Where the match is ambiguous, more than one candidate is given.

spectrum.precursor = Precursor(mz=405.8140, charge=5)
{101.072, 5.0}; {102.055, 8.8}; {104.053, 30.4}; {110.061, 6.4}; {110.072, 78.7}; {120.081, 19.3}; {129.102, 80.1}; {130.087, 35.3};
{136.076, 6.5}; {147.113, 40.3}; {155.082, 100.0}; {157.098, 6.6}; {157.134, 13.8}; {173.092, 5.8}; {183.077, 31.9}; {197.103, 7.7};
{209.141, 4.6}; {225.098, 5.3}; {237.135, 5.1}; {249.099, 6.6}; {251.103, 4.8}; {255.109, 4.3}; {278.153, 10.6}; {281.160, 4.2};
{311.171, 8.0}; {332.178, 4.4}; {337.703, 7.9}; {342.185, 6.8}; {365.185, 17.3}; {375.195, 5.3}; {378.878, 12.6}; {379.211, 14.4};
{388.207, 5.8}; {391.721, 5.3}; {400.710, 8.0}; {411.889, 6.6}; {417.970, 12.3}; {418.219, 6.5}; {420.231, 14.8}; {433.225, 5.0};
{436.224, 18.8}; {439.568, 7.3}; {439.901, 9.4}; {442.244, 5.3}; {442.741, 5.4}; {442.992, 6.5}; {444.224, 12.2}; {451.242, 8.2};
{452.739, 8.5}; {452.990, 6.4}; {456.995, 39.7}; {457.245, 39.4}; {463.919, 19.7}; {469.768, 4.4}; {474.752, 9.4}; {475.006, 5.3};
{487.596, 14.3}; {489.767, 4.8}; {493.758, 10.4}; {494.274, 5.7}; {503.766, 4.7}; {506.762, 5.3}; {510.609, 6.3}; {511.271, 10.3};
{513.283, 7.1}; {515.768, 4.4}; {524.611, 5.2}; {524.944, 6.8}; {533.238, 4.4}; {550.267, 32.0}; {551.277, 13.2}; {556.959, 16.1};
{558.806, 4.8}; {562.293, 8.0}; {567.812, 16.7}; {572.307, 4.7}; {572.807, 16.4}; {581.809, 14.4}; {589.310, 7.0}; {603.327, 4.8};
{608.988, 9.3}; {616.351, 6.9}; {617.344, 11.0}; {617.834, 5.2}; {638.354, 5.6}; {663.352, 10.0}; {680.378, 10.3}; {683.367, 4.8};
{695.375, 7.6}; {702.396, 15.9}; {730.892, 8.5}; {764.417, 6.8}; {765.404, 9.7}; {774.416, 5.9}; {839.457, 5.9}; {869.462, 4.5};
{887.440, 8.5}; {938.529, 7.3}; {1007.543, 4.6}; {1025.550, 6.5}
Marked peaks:
m/z 102.055: a_1
m/z 104.053: imm(M)
m/z 110.072: imm(H)
m/z 120.081: imm(F)
m/z 129.102: y_1-H2O
m/z 130.087: y_1-NH3
m/z 147.113: y_1
m/z 173.092: a_2
m/z 183.077: b_2-H2O
m/z 278.153: y_2
m/z 332.178: y_6^2
m/z 365.185: y_3
m/z 375.195: y_10^3
m/z 400.710: y_7^2
m/z 436.224: y_4
m/z 442.244: internal GVER
m/z 442.741: b_8-H2O^2
m/z 444.224: y_8^2
m/z 493.758: y_9^2
m/z 511.271: b_9-H2O^2
m/z 533.238: y_5-NH3
m/z 550.267: y_5
m/z 556.959: y_14^3
m/z 562.293: y_10^2
m/z 608.988: y_16^3
m/z 663.352: y_6
m/z 683.367: y_12-H2O^2
m/z 887.440: y_8
Sequence: EAGVERFIHVSHLNASMK
Confidence: 0.99
Next best: none close
PTMs: none; Error: +3.7 ppm; Share of listed intensity explained: 42%; Cleavages seen: 12 of 17; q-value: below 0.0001; Observed mass: 2024.034 Da; Stretches of unproven order: E1-A2, G3-V4, E5-I8

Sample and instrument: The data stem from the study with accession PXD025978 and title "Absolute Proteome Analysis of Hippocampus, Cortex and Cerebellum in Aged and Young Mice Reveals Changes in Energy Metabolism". Species: Mus musculus. The protease used was trypsin. Which instrument and fragmentation? Q Exactive HF and HCD.